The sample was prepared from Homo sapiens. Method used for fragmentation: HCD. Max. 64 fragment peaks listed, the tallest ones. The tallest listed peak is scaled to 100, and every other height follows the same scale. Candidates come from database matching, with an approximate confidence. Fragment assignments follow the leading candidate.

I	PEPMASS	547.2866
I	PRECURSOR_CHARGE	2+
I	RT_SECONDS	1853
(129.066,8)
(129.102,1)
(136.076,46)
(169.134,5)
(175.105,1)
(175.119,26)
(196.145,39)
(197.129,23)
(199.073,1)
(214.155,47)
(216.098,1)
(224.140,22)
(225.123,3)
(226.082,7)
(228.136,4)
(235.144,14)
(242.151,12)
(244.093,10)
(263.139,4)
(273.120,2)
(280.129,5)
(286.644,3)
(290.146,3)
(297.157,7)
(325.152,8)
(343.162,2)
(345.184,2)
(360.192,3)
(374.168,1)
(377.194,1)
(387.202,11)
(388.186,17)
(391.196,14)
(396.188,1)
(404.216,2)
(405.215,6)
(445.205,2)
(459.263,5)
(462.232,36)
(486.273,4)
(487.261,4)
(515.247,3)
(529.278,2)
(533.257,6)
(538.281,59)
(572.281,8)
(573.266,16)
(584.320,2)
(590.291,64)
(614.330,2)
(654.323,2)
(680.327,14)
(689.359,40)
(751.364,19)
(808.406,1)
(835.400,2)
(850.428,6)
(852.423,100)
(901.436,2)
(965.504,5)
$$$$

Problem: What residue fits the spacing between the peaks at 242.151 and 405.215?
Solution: The match is tyrosine (Y): gap 163.064, residue mass 163.063.

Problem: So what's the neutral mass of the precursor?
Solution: From (m/z − 1.00728) × 2 we get 1092.559 Da.

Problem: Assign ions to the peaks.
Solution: [(852.423, "y7"), (590.291, "y5"), (538.281, "precursor-18^2+"), (214.155, "a2"), (136.076, "imm. Y"), (689.359, "y6"), (462.232, "y4"), (175.119, "y1"), (224.140, "b2-18"), (388.186, "b3-17"), (573.266, "y5-17"), (391.196, "y3"), (235.144, "internal YV-28"), (242.151, "b2"), (387.202, "b3-18"), (572.281, "y5-18"), (405.215, "b3"), (965.504, "y8"), (487.261, "b4-17"), (263.139, "internal YV"), (228.136, "internal VQ"), (486.273, "b4-18"), (290.146, "y2"), (286.644, "y5-18^2+"), (225.123, "b2-17"), (835.400, "y7-17"), (345.184, "y6^2+"), (901.436, "b8-18"), (273.120, "y2-17"), (614.330, "b5-18"), (445.205, "y4-17"), (374.168, "y3-17")]

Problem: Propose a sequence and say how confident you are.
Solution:
* QIYVQATDR: 99%

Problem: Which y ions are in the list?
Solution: y1, y2, y3, y4, y5, y6, y7 and y8.

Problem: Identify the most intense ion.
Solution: m/z 852.423 is due to y7, that is, the last 7 residues (YVQATDR), charge 1+.

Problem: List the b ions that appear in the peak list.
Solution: b2 and b3.